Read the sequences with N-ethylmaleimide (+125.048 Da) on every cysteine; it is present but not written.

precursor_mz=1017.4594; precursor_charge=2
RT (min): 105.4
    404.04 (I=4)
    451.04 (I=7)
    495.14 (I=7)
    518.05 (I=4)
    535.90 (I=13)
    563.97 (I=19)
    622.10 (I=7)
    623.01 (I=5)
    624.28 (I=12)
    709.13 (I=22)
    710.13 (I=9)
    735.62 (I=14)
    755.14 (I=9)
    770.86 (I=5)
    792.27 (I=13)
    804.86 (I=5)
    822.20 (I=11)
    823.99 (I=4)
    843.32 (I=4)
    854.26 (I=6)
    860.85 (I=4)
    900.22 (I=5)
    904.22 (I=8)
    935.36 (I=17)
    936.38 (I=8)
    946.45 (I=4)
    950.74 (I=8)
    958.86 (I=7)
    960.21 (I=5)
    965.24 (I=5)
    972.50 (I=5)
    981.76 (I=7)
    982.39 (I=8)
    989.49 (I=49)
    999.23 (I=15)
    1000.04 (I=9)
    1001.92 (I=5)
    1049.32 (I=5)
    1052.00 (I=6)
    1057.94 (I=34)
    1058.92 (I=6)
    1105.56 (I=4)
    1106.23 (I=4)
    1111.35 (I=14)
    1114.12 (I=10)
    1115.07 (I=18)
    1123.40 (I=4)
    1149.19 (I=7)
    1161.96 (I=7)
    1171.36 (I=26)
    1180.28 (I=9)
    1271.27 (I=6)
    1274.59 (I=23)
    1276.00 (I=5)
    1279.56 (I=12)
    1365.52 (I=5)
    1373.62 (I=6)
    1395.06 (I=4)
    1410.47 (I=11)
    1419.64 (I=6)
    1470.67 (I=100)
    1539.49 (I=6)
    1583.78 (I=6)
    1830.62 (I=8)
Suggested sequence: DGYDLPVYEQVMEQYGK, near certain
PTMs: none | Molecular formula: C91H132N20O31S | Calculated monoisotopic mass: 2032.9088 Da | Mass error: -2.2 ppm | Explained intensity: 42% | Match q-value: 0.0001 | Neutral mass: 2032.904 Da | Stretches of unproven order: D1-D4, Q14-Y15, G16-K17
Fragment matches:
    404.04 (I=4) "?"
    451.04 (I=7) "b4"
    495.14 (I=7) "y4"
    518.05 (I=4) "?"
    535.90 (I=13) "?"
    563.97 (I=19) "b5"
    622.10 (I=7) "?"
    623.01 (I=5) "?"
    624.28 (I=12) "y5"
    709.13 (I=22) "?"
    710.13 (I=9) "?"
    735.62 (I=14) "y12++"
    755.14 (I=9) "y6"
    770.86 (I=5) "?"
    792.27 (I=13) "y13++"
    804.86 (I=5) "?"
    822.20 (I=11) "?"
    823.99 (I=4) "?"
    843.32 (I=4) "?"
    854.26 (I=6) "y7"
    860.85 (I=4) "?"
    900.22 (I=5) "?"
    904.22 (I=8) "?"
    935.36 (I=17) "?"
    936.38 (I=8) "?"
    946.45 (I=4) "?"
    950.74 (I=8) "?"
    958.86 (I=7) "?"
    960.21 (I=5) "?"
    965.24 (I=5) "y8-NH3"
    972.50 (I=5) "?"
    981.76 (I=7) "?"
    982.39 (I=8) "y8"
    989.49 (I=49) "?"
    999.23 (I=15) "?"
    1000.04 (I=9) "?"
    1001.92 (I=5) "?"
    1049.32 (I=5) "?"
    1052.00 (I=6) "?"
    1057.94 (I=34) "?"
    1058.92 (I=6) "?"
    1105.56 (I=4) "?"
    1106.23 (I=4) "?"
    1111.35 (I=14) "y9"
    1114.12 (I=10) "?"
    1115.07 (I=18) "?"
    1123.40 (I=4) "?"
    1149.19 (I=7) "?"
    1161.96 (I=7) "?"
    1171.36 (I=26) "?"
    1180.28 (I=9) "b10"
    1271.27 (I=6) "?"
    1274.59 (I=23) "y10"
    1276.00 (I=5) "?"
    1279.56 (I=12) "b11"
    1365.52 (I=5) "?"
    1373.62 (I=6) "y11"
    1395.06 (I=4) "?"
    1410.47 (I=11) "b12"
    1419.64 (I=6) "?"
    1470.67 (I=100) "y12"
    1539.49 (I=6) "b13"
    1583.78 (I=6) "y13"
    1830.62 (I=8) "b15"

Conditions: Peptides were produced with trypsin as the protease. Spectra were acquired by CID fragmentation; the instrument was Orbitrap Fusion Lumos. Fragment m/z values are accurate only to about 0.5.